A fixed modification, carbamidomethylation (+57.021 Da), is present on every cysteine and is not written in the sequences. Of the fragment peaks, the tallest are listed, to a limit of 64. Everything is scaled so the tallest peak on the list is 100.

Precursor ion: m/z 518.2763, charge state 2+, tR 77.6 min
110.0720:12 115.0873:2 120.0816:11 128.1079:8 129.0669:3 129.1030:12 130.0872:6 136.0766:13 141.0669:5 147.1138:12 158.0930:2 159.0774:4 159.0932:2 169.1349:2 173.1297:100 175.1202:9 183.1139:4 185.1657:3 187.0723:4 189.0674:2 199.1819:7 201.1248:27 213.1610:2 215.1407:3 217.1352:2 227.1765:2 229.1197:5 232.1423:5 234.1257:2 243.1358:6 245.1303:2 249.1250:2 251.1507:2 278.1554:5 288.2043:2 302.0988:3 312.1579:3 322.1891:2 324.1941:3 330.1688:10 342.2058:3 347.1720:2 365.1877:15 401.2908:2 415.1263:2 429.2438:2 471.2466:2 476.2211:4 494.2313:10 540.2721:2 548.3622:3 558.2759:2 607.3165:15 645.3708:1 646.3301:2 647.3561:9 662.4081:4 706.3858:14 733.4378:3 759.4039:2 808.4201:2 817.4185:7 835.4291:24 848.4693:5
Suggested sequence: SLEVLESMK - very strong, 99%
PTMs: none | Elemental formula: C44H78N10O16S | Calculated mass: 1034.5318 Da | Error: +6.0 ppm | Share of listed intensity explained: 67% | Bonds covered: 7 of 8 | Precursor neutral mass: 1034.538 Da | Order not fixed by the main ion series: S1-L2
Peak annotations:
147.1138: y1
278.1554: y2
365.1877: y3
494.2313: y4
607.3165: y5
706.3858: y6
835.4291: y7
201.1248: b2
330.1688: b3
129.1030: y1-H2O
130.0872: y1-NH3
476.2211: y4-H2O
817.4185: y7-H2O
183.1139: b2-H2O
312.1579: b3-H2O
173.1297: a2
185.1657: int. VL-CO
213.1610: int. VL
215.1407: int. LE-CO
229.1197: int. EV
243.1358: int. LE
324.1941: int. LEV-H2O
342.2058: int. LEV
471.2466: int. EVLE

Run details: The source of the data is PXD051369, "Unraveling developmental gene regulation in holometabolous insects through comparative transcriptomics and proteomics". The origin of the sample is Bombyx mori. The peptides come from proteins digested with trypsin. Spectra from Orbitrap Exploris 480, fragmentation method HCD.